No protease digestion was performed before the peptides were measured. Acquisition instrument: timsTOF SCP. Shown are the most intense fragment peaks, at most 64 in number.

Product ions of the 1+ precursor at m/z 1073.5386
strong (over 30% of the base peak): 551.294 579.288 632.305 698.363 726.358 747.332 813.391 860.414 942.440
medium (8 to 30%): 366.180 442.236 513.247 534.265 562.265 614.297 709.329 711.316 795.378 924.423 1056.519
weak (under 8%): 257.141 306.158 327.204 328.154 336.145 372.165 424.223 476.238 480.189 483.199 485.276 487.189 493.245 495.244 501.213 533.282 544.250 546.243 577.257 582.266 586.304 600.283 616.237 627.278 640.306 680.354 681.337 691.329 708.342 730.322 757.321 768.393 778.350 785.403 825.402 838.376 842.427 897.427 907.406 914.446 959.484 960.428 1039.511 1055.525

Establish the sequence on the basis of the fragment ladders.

The precursor, m/z 1073.5386 with charge state 1+, has neutral mass 1072.531 Da.

We read the y series from the C-terminus, starting from water plus a proton (19.018):
y? 495.244: +476.226 = a gap (residues unknown)
y? 632.305: +137.061 = H
y? 747.332: +115.027 = D
y? 860.414: +113.082 = L/I
y? 959.484: +99.070 = V
Subtract the last y ion from the whole peptide (MH+): 114.05 = N

b ladder from the N-terminus, baseline proton = 1.007:
b? 327.204: +326.197 = a gap (residues unknown)
b? 442.236: +115.032 = D
b? 579.288: +137.052 = H
b? 726.358: +147.070 = F
b? 813.391: +87.033 = S
b? 942.440: +129.049 = E
MH+ less water exceeds the last b ion by 113.09, corresponding to L/I

The spectrum matches NVLDHFSEL, whose calculated mass is 1072.519 Da. These steps cannot tell L from I.

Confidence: secure
Explained peaks:
327.204  b(3)
366.180  int LDH
372.165  int HFS
424.223  b(4)-H2O
442.236  b(4)
487.189  int DHFS
495.244  y(4)
501.213  int HFSE
513.247  int LDHF
551.294  a(5)
562.265  b(5)-NH3
579.288  b(5)
614.297  y(5)-H2O
632.305  y(5)
698.363  a(6)
708.342  b(6)-H2O
709.329  b(6)-NH3
726.358  b(6)
747.332  y(6)
785.403  a(7)
795.378  b(7)-H2O
813.391  b(7)
860.414  y(7)
914.446  a(8)
924.423  b(8)-H2O
942.440  b(8)
959.484  y(8)
1055.525  precursor-H2O